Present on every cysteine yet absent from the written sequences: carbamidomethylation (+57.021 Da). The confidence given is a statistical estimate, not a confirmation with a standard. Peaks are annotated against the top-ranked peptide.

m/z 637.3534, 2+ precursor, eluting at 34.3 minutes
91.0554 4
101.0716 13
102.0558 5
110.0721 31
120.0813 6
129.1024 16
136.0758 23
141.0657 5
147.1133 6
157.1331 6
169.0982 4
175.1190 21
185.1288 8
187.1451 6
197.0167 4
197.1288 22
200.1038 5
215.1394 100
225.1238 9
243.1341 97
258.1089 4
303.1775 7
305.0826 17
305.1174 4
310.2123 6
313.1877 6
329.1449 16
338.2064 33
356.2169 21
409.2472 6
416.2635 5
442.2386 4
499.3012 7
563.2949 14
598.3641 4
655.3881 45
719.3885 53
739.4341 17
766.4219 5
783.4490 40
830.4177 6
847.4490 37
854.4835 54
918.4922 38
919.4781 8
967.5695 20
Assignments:
| m/z | ion |
|---|---|
| 175.12 | y1 |
| 303.18 | y2 |
| 416.26 | y3 |
| 563.29 | y4 |
| 719.39 | y6 |
| 847.45 | y7 |
| 918.49 | y8 |
| 243.13 | b2 |
| 356.22 | b3 |
| 499.30 | y4-CH4SO |
| 598.36 | y5-CH4SO |
| 655.39 | y6-CH4SO |
| 783.45 | y7-CH4SO |
| 830.42 | y7-NH3 |
| 854.48 | y8-CH4SO |
| 967.57 | y9-CH4SO |
| 225.12 | b2-H2O |
| 338.21 | b3-H2O |
| 409.25 | b4-H2O |
| 102.06 | a1 |
| 215.14 | a2 |
| 157.13 | internal-LA-CO |
| 185.13 | internal-LA |
| 200.10 | internal-AQ |
| 313.19 | internal-LAQ |
| 101.07 | imm. Q |
Peptide matches:
1. ELLAQGVM[Oxidation]IQR - confident, 99%
PTMs: oxidation on M8; Formula: C54H96N16O17S; Species: Sordaria macrospora; Measured neutral mass: 1272.692 Da; Order not fixed by the main ion series: E1-L2, G6-V7

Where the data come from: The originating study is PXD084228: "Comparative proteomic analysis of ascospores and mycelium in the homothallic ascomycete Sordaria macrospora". The material is from Sordaria macrospora. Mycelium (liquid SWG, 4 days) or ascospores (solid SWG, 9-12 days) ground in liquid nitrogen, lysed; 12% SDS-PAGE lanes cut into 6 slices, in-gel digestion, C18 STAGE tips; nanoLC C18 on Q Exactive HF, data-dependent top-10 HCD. Sample details: genotype: wild type; medium: SWG medium. The peptides come from proteins digested with trypsin. Instrument and fragmentation method: Q Exactive HF, HCD.